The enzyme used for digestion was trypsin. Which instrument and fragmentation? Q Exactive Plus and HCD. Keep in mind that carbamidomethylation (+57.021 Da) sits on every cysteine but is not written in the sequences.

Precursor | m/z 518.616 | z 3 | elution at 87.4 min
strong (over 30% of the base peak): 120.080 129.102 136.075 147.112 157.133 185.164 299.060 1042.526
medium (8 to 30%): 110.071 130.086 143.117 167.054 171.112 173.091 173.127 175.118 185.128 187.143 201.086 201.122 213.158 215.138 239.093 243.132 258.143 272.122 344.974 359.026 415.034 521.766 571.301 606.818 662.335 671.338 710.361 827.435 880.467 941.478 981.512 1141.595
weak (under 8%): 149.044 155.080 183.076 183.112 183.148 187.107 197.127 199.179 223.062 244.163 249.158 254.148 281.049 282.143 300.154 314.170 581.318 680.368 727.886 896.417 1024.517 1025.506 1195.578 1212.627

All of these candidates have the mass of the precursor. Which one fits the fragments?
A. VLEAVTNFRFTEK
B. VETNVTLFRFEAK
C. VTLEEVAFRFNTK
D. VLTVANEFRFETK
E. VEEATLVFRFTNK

The answer is VLEAVTNFRFTEK, option A. Compare the matched b and y ions: 13 for A, 2 for B, 3 for C, 6 for D and 2 for E.

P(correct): 99%
Marked peaks:
  120.080 F immonium
  129.102 y1-H2O
  130.086 y1-NH3
  147.112 y1
  185.164 a2
  213.158 b2
  258.143 y2-H2O
  282.143 int(EAV-H2O)
  300.154 int(EAV)
  314.170 int(LEA)
  521.766 y8^2
  571.301 y9^2
  606.818 y10^2
  662.335 y11-H2O^2
  671.338 y11^2
  680.368 y5
  710.361 b7-NH3
  727.886 y12^2
  827.435 y6
  941.478 y7
  1024.517 y8-H2O
  1025.506 y8-NH3
  1042.526 y8
  1141.595 y9
  1212.627 y10